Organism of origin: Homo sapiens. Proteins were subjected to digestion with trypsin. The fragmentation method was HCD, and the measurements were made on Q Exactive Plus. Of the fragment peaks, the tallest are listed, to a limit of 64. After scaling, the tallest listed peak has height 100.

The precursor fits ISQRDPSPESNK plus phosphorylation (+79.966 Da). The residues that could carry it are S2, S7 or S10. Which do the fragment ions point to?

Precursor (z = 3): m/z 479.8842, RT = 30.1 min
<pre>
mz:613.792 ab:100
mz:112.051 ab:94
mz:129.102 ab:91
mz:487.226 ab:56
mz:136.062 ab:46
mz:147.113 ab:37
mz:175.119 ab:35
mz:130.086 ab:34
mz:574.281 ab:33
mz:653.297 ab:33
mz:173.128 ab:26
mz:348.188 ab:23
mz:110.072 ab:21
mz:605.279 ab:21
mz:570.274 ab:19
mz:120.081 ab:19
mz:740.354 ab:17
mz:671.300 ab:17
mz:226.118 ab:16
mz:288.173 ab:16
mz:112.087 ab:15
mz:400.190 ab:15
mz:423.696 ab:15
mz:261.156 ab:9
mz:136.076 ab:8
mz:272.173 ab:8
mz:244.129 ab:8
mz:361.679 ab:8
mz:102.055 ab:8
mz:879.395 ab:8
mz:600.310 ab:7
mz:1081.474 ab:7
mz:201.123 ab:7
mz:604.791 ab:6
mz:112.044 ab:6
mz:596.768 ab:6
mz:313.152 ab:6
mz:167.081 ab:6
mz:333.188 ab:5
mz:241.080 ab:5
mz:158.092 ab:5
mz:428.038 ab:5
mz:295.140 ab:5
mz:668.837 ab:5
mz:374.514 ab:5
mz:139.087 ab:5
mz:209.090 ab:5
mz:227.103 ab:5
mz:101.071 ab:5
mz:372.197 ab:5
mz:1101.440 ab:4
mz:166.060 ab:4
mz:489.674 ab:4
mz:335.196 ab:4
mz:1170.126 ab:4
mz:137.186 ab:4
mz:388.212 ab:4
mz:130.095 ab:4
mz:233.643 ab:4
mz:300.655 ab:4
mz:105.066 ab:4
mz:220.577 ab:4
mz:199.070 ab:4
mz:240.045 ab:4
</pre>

When tested against y3 at 348.188 and y5 at 574.281, the placement at S7 holds and the placement at S10 does not. For b2 at 201.123, b5²⁺ at 300.655 and b5 at 600.310, S7 gives a match and placement on S2 gives none. The peptide is ISQRDPS(+79.97)PESNK, with the modification on S7.

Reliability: 0.99
Explained peaks: imm Q = 101.071, imm E = 102.055, imm R-NH3 = 112.087, y1-H2O = 129.102, y1-NH3 = 130.086, y1 = 147.113, a2 = 173.128, b2 = 201.123, y2-NH3 = 244.129, y2 = 261.156, b5²⁺ = 300.655, y3 = 348.188, int(SQR) = 372.197, int(SQRD) = 487.226, y10-H3PO4²⁺ = 570.274, y5 = 574.281, b5 = 600.310, y11-H3PO4²⁺ = 613.792, y7-H3PO4 = 740.354